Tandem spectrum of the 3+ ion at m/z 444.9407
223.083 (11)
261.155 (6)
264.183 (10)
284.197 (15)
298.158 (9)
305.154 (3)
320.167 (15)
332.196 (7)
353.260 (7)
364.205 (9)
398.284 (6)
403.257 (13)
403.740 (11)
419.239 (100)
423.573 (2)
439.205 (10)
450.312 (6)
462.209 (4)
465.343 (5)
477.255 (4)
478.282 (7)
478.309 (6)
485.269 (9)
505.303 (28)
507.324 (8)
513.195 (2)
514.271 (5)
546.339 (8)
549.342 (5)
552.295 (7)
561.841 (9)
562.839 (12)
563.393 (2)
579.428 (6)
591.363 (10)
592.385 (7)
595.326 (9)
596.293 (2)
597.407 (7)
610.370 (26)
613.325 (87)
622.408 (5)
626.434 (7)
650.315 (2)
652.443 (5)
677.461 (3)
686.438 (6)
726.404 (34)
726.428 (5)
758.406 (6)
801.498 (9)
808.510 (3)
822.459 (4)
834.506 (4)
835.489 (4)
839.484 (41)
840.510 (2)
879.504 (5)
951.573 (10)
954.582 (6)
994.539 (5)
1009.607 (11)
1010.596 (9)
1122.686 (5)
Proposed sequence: LPLGLLLH(cam)PFR
Match probability: 0.90
Alternative assignments: -
Mods: carbamidomethylation on H8; Explained intensity: 53%; Protein match: SEC24 homolog B, COPII coat complex component (Sec24b, Q80ZX0); Protein positions: 562-572; Precursor neutral mass: 1331.800 Da; Order not fixed by the main ion series: G4-L5, P9-R11
What each peak is: 419.239 -> y3 | 613.325 -> y4 | 839.484 -> y6 | 726.404 -> y5 | 505.303 -> y8++ | 610.370 -> y10++ | 284.197 -> int(LGL) | 1009.607 -> y8 | 561.841 -> y9++ | 552.295 -> int(LH(cam)PF) | 1122.686 -> y9 | 822.459 -> y6-NH3 | 596.293 -> y4-NH3

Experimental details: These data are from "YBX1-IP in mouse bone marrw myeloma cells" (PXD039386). This one is from Mus musculus. Sample details: material: bone marrow myeloma cells; treatment: immunoprecipitation with anti-YBX1 antibody; extract: YBX1 immunoprecipitate, in-gel trypsin digest. The digesting enzyme was trypsin. The spectra come from Q Exactive HF, and fragmentation was by CID.